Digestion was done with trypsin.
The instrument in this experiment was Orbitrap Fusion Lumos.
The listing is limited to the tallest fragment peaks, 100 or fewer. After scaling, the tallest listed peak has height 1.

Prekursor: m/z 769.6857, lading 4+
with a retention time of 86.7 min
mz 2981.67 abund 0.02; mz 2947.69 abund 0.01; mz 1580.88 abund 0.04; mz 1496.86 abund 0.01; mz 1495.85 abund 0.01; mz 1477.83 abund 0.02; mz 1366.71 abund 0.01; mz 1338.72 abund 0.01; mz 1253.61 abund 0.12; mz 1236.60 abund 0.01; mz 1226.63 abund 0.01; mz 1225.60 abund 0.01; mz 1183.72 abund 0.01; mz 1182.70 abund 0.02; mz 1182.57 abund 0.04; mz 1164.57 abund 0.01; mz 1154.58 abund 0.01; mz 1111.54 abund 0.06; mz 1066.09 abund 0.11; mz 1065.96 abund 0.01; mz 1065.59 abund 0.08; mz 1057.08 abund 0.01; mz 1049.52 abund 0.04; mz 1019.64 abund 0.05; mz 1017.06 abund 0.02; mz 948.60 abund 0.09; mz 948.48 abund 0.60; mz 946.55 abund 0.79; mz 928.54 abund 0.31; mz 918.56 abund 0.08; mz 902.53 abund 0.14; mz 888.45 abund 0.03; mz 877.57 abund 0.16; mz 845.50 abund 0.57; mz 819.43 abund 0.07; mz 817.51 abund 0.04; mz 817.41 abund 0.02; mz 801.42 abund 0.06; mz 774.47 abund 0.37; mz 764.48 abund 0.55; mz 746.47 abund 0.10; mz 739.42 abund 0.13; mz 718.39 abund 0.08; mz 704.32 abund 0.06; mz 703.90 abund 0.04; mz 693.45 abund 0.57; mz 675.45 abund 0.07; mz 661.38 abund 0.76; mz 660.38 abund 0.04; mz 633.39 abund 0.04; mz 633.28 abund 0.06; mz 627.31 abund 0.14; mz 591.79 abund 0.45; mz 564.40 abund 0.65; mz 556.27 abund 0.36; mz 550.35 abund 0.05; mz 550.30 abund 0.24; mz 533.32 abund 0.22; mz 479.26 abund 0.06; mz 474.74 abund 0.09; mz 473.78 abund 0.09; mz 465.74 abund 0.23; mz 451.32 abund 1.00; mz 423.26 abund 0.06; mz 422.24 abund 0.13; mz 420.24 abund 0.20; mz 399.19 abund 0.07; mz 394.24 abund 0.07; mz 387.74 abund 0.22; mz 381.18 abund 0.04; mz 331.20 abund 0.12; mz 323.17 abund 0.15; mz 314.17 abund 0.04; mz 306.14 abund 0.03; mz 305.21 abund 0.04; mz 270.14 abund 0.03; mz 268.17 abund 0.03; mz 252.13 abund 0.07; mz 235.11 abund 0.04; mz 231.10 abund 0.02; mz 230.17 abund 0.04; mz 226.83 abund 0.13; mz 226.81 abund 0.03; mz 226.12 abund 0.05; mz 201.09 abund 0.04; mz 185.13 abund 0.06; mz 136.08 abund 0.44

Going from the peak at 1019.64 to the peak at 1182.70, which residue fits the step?
A gap of 163.06 fits tyrosine (Y), residue mass 163.06.

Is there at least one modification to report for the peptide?
Modified: yes (a TMTpro tag on the N-terminus and a TMTpro tag on K24).

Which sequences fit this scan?
(+304.21)-DIQLATPPQVGAPATEYAALAELK(+304.21)
Confidence: 99%

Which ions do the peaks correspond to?
451.32 y1+
564.40 y2+
693.45 y3+
764.48 y4+
877.57 y5+
948.60 y6+
1019.64 y7+
1182.70 y8+
1580.88 y12+
1017.06 y17++
1065.59 y18++
420.24 b1+
533.32 b2+
661.38 b3+
774.47 b4+
845.50 b5+
946.55 b6+
1495.85 b12+
746.47 y4-H2O+
1057.08 y18-NH3++
928.54 b6-H2O+
1477.83 b12-H2O+
633.39 a3+
817.51 a5+
918.56 a6+
185.13 int. LA
201.09 int. AE
226.12 int. PQ
231.10 int. TE
235.11 int. YA
252.13 int. ATP-H2O
270.14 int. ATP
306.14 int. YAA
314.17 int. LAE
323.17 int. PPQ
399.19 int. PATE
422.24 int. PPQV
479.26 int. PPQVG
550.30 int. PPQVGA
633.28 int. PATEYA
136.08 Y immonium
305.21 cleaved tag
1066.09 y18++ M+1
1496.86 b12+ M+1

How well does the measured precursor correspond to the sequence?
We calculate m/z 769.6860, so the error is -0.4 ppm.

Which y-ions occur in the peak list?
y1, y2, y3, y4, y5, y6, y7, y8, y12, y17 and y18.

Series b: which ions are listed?
b1, b2, b3, b4, b5, b6 and b12.

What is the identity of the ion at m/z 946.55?
For m/z 946.55, the assignment is b6+: the first 6 residues (DIQLAT), charge 1+.